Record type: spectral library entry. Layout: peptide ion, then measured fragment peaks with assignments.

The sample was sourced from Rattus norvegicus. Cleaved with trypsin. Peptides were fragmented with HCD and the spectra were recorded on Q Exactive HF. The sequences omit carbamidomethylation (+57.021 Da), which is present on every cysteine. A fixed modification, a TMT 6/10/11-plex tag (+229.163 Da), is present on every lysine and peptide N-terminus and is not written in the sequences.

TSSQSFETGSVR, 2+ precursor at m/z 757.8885
BEGIN PEAKS
107.9672 28
112.0875 8 (Imm-R-NH3)
120.0815 10 (Imm-F)
150.8437 7
158.0927 12 (y1-NH3)
168.4205 7
170.7220 6
173.1492 9
175.1192 100 (y1)
175.1559 7
209.3671 7
225.0398 7
230.1707 85 (tag ion)
248.1811 15
257.1606 18 (y2-NH3)
274.1892 12 (y2)
287.1923 13
299.0628 22
303.2225 11 (a1)
304.3064 19
331.2181 50 (b1)
344.1935 8 (y3-NH3)
355.0701 11
359.0285 14
376.2809 9
401.2128 9 (y4-NH3)
415.0417 9
418.2482 36 (b2)
473.3228 7
502.2605 8 (y5-NH3)
505.2811 20 (b3)
519.2885 74 (y5)
633.3417 24 (b4)
648.3262 12 (y6)
657.3401 9
692.3804 9 (a5)
693.3779 10
693.9965 10
702.3584 8 (b5-H2O)
720.3709 28 (b5)
730.3983 20
735.8770 43
739.8698 8
742.8841 26
748.4018 13
748.8813 100 (precursor-H2O++)
795.3965 14 (y7)
867.4371 35 (b6)
882.4323 24 (y8)
996.4866 76 (b7)
1010.4876 12 (y9)
1080.5023 13 (b8-NH3)
1097.5198 38 (b8)
1098.5378 16
1184.5577 36 (y11)
1223.5782 19 (b10-H2O)
1241.5839 26 (b10)
1285.6069 29
1340.6285 21 (b11)
1341.6543 12
1342.6251 8
1356.6431 47
1357.6464 86
1358.6417 90
END PEAKS
Conf.: very strong

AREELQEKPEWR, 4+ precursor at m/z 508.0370
BEGIN PEAKS
102.0555 10 (Imm-E)
110.0717 77
112.0875 9 (Imm-R-NH3)
120.0812 18
136.0755 13
156.0768 38
158.0931 12 (y1-NH3)
159.0922 12 (Imm-W)
175.1193 47 (y1)
230.1703 54 (tag ion)
248.1810 43
278.1711 46
286.1360 9
319.1722 19
326.6991 12
345.1986 11
358.2026 9 (b4++)
361.1982 66 (y2)
372.7555 8
376.2764 35
416.2628 17
443.2851 11
458.2820 100
472.2914 9
472.7831 10 (y5++)
473.3330 10
475.7893 8
479.8051 10
481.2675 10
481.6205 16 (b8+++)
501.6504 9
502.2512 7
502.9812 12
531.2893 10
537.3096 10 (y6++)
547.6540 16
555.3396 22
556.9827 76 (b10+++)
571.2635 9
583.8521 8
587.2933 14 (y4)
592.8221 8 (y7-NH3++)
597.8230 8
601.3330 15 (y7++)
611.8182 42
619.0088 12 (b11+++)
624.3377 18
624.6718 44
657.8746 10 (y8++)
658.2861 29
668.3593 8
671.3550 19
681.4343 21
681.9350 32
682.9232 33
683.4081 30
683.8969 29
684.4047 35
685.3859 10
698.3608 16 (b4-NH3)
750.3841 18
756.9127 8
771.3817 12
868.4295 24
END PEAKS
Conf.: very strong

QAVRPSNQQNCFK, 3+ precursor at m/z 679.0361
BEGIN PEAKS
101.0712 8 (Imm-Q)
107.9672 7
110.0717 55
175.1190 23
217.3459 7
217.3664 24
217.3906 13
230.1701 59 (tag ion)
248.1812 7
290.1467 23
301.2076 9
304.3052 10
342.7232 7 (b4++)
358.2296 13 (b1)
376.2756 30 (y1)
429.2661 9 (b2)
473.3293 12
484.3028 33
523.3446 18 (y2)
528.3308 11 (b3)
555.8113 7 (b8++)
560.3622 9
567.6486 13
591.8448 8
597.2405 22
619.8433 13 (b9++)
620.3372 7
639.7803 10
646.8666 15
647.8557 14
648.3488 49
653.7798 14
655.3580 9
662.3452 10
665.8809 6
667.4114 22 (b4-NH3)
668.3998 7
669.9020 22
670.3894 16
673.0266 10 (precursor-H2O+++)
673.3629 39 (precursor-NH3+++)
674.3536 11
676.8570 8 (b10++)
683.3757 12 (y3)
728.4529 33
742.8899 7
752.4148 13
756.8763 7 (b11++)
786.9220 8
795.9440 17
796.9344 7
797.4258 23 (y4)
798.4142 9
808.3937 7
839.4312 27 (y12++)
853.3413 30
894.9574 7
903.4652 18
925.4651 10 (y5)
930.4763 10
931.4716 15
938.9922 49
939.4882 100
984.3868 19
END PEAKS
Conf.: very strong